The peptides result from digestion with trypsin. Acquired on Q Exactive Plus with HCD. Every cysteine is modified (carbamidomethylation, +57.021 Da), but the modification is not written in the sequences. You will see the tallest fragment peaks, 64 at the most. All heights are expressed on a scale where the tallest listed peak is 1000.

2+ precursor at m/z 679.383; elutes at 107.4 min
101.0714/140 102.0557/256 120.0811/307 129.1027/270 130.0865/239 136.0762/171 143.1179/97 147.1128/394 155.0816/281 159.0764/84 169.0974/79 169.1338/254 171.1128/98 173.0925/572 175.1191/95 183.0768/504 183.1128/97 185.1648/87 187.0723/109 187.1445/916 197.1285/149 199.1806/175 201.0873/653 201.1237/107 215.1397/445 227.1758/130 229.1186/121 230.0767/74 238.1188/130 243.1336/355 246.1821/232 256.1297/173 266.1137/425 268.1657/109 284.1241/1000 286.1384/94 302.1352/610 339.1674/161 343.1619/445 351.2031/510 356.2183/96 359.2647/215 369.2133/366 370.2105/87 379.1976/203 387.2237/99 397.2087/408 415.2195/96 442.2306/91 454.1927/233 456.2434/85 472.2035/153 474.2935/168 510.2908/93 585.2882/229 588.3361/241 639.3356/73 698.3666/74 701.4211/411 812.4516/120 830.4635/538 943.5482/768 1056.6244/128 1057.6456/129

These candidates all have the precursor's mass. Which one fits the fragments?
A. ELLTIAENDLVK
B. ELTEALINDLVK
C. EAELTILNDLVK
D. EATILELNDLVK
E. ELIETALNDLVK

D.

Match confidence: almost certain, 99%
Fragment ions: y1+ = 147.1128 | y2+ = 246.1821 | y3+ = 359.2647 | y4+ = 474.2935 | y5+ = 588.3361 | y6+ = 701.4211 | y7+ = 830.4635 | y8+ = 943.5482 | y9+ = 1056.6244 | b2+ = 201.0873 | b3+ = 302.1352 | b4+ = 415.2195 | y1-H2O+ = 129.1027 | y1-NH3+ = 130.0865 | y7-H2O+ = 812.4516 | b2-H2O+ = 183.0768 | b3-H2O+ = 284.1241 | b4-H2O+ = 397.2087 | b5-H2O+ = 510.2908 | b6-H2O+ = 639.3356 | a1+ = 102.0557 | a2+ = 173.0925 | a4+ = 387.2237 | int(TI-CO) = 187.1445 | int(TI-H2O) = 197.1285 | int(IL-CO) = 199.1806 | int(DL-CO) = 201.1237 | int(TI) = 215.1397 | int(IL) = 227.1758 | int(DL) = 229.1186 | int(ND) = 230.0767 | int(LE) = 243.1336 | int(LND) = 343.1619 | int(ILE) = 356.2183 | int(NDLV) = 442.2306 | int(LNDL) = 456.2434 | int(ELND) = 472.2035 | y9+ iso1 = 1057.6456